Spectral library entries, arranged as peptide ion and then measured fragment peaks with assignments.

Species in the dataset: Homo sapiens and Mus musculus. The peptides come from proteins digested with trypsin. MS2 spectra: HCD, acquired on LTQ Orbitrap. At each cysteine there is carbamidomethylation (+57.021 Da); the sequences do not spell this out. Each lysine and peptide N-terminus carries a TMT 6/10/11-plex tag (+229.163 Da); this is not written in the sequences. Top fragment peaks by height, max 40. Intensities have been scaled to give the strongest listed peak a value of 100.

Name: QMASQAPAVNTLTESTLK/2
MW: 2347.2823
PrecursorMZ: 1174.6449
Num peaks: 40
169.0966 15 int(AP)
173.1490 7
178.3484 24
216.0971 9 int(SQ)
230.1696 90 intact tag
247.1960 7
268.1647 8 int(PAV)
330.2332 28 a1
358.2281 75 b1
376.2752 58 y1
382.2076 9 int(PAVN)
461.2733 15 a2
465.2442 7
483.2547 6 int(PAVNT)
489.2685 58 b2
489.3592 25 y2
532.3109 12 a3
560.3053 56 b3
590.4062 18 y3
619.3419 11 a4
629.3262 11 b4-H2O
647.3370 51 b4
664.3633 31
677.4379 36 y4
729.3894 6
747.4005 38 a5
757.3845 28 b5-H2O
775.3950 100 b5
806.4799 17 y5
818.4368 16 a6
846.4320 86 b6
907.5281 27 y6
986.5257 7 a8
1014.5217 23 b8
1020.6120 13 y7
1113.5906 14 b9
1121.6586 12 y8
1227.6317 6 b10
1235.7007 15 y9
1502.8568 25 y12
Est. probability: 0.99

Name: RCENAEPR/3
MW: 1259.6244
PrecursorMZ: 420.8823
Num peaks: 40
110.0714 7
112.0870 7 immonium R-NH3
115.0867 5
116.0707 4
123.9887 7
133.0431 4 immonium C(cam)
140.0819 7
158.0925 11 y1-NH3
167.0815 4
175.1190 48 y1
195.0764 6
210.0253 100
230.1703 8 intact tag
254.1612 4 y2-H2O
255.1452 22 y2-NH3
259.6579 6
272.1718 84 y2
288.2030 4
324.1793 11
338.1768 12 b3^2+
369.2460 9
381.2008 11
395.1983 29 b4^2+
416.7194 30
425.2623 4
430.7167 9 b5^2+
472.2519 7 y4
481.2407 19
495.2381 10 b6^2+
501.2821 6
512.2940 4
529.2769 11 b2-NH3
583.3313 5
586.2944 5 y5
658.3195 8 b3-NH3
772.3621 7 b4-NH3
789.3890 7 b4
804.3470 4
832.4302 5
875.3675 4 y7
Est. probability: 0.99